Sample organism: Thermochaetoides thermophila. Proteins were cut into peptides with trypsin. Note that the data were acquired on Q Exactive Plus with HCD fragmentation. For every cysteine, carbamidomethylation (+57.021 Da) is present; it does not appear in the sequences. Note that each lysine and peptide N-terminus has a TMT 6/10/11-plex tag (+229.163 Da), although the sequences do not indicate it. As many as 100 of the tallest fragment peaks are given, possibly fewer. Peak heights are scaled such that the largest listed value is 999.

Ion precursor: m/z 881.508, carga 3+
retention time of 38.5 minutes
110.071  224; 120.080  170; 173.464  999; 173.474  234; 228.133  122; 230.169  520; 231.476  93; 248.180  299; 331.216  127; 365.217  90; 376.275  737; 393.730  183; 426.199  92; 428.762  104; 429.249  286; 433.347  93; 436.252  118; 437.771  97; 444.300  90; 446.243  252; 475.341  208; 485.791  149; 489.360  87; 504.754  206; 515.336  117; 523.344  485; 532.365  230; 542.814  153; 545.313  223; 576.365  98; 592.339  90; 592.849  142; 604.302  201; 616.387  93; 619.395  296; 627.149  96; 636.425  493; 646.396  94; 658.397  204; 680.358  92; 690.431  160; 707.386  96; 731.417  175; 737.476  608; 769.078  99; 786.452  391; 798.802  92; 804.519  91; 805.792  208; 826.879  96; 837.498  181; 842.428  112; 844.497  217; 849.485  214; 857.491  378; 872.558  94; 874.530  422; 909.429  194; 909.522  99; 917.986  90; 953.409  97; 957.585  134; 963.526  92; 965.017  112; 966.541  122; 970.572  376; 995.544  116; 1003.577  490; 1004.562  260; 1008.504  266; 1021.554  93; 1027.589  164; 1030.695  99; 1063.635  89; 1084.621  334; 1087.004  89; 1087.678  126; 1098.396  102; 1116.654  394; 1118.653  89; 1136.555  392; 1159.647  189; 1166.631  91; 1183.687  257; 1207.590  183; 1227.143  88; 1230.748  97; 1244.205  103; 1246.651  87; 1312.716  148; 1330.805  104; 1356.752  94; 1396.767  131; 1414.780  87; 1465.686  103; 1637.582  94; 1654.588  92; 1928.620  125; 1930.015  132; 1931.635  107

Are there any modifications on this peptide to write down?
No modification to report.

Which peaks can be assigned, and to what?
376.275 y(1)+
523.344 y(2)+
636.425 y(3)+
737.476 y(4)+
874.530 y(5)+
437.771 y(5)++
1003.577 y(6)+
1116.654 y(7)+
1330.805 y(9)+
331.216 b(1)+
446.243 b(2)+
545.313 b(3)+
658.397 b(4)+
786.452 b(5)+
857.491 b(6)+
970.572 b(7)+
1027.589 b(8)+
1084.621 b(9)+
1183.687 b(10)+
1312.716 b(11)+
619.395 y(3)-NH3+
428.762 y(5)-H2O++
1396.767 b(12)-NH3+
995.544 b(17)-NH3++
228.133 internal-LGG
110.071 imm H
120.080 imm F
230.169 cleaved tag

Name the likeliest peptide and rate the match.
TDVIQALGGVETILEHTLFK (0.99)

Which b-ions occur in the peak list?
b1, b2, b3, b4, b5, b6, b7, b8, b9, b10 and b11.

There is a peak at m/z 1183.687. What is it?
The signal at m/z 1183.687 corresponds to b(10)+, namely the first 10 residues (TDVIQALGGV), charge 1+.

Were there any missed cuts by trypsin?
It has none.